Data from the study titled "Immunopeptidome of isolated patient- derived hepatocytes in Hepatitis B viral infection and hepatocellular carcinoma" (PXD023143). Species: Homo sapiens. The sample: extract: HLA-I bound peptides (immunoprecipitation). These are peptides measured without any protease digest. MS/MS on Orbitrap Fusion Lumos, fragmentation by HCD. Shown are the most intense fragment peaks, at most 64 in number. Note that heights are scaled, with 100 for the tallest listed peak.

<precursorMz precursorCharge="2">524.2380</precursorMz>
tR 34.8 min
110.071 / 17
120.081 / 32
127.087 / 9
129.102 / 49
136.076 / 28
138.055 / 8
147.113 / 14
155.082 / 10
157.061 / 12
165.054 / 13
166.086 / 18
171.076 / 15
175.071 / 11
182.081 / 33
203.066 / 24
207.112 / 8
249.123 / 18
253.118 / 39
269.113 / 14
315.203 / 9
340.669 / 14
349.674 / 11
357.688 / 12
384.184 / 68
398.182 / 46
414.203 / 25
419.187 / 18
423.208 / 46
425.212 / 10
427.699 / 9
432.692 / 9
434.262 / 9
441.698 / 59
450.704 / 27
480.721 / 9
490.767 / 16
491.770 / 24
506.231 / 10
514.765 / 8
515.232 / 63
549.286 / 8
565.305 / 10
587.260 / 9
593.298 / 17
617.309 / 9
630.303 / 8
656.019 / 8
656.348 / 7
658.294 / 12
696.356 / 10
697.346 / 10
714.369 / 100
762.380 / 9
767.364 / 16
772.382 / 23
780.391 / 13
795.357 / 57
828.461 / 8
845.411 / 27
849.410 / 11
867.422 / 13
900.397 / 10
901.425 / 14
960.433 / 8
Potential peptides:
  SDMPRAHSF - 99%
Molecular formula: C44H66N14O14S
Matched intensity: 52%
Bond coverage: 7 of 8
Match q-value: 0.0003
From protein: SH3 domain-binding protein 2 (SH3BP2, P78314)
Order not fixed by the main ion series: P4-R5
Identified fragments: 110.071 = H immonium, 120.081 = F immonium, 166.086 = y1, 175.071 = a2, 203.066 = b2, 253.118 = y2, 357.688 = y6^2+, 398.182 = b7^2+, 414.203 = y7-H2O^2+, 423.208 = y7^2+, 432.692 = b8-H2O^2+, 441.698 = b8^2+, 480.721 = y8^2+, 515.232 = p-H2O^2+, 549.286 = internal PRAHS, 587.260 = b5, 630.303 = a6, 658.294 = b6, 696.356 = y6-H2O, 697.346 = y6-NH3, 714.369 = y6, 767.364 = a7, 795.357 = b7, 845.411 = y7, 960.433 = y8